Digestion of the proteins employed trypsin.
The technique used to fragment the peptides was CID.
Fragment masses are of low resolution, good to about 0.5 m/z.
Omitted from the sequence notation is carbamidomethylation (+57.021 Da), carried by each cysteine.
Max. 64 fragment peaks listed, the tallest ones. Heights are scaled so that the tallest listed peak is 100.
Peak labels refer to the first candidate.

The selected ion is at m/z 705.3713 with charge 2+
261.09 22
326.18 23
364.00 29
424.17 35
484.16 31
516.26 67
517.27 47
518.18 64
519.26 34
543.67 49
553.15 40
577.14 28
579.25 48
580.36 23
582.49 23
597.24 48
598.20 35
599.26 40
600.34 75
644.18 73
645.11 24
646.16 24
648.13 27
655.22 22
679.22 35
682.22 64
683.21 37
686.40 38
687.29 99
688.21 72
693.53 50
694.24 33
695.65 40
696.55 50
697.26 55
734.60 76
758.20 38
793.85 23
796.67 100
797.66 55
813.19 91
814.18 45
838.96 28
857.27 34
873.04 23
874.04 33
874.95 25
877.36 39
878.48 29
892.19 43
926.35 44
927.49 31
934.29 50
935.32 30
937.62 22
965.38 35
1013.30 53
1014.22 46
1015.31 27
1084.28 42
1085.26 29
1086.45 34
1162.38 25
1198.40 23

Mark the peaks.
y2 +NK 261.09
y3 +Y 424.17
y4 +E 553.15
y5 +E 682.22
y6 +M 813.19
y7 +I 926.35
y8 +S 1013.30
y9 +A 1084.28
y10++ +I 599.26
b3 +VLI 326.18
b5 +AS 484.16
b6 +I 597.24
b8 +ME 857.27
b6-H2O 579.25
prec-H2O++ 696.55
b6-H2O isotope 580.36
y5 isotope 683.21
y6 isotope 814.18
y7 isotope 927.49
y9 isotope 1085.26

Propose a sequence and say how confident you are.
{"VLIASIMEEYNK": "99%"}

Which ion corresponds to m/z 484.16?
Peak at m/z 484.16, assigned b5: the first 5 residues (VLIAS), charge 1+.

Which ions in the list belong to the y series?
y2, y3, y4, y5, y6, y7, y8, y9 and y10.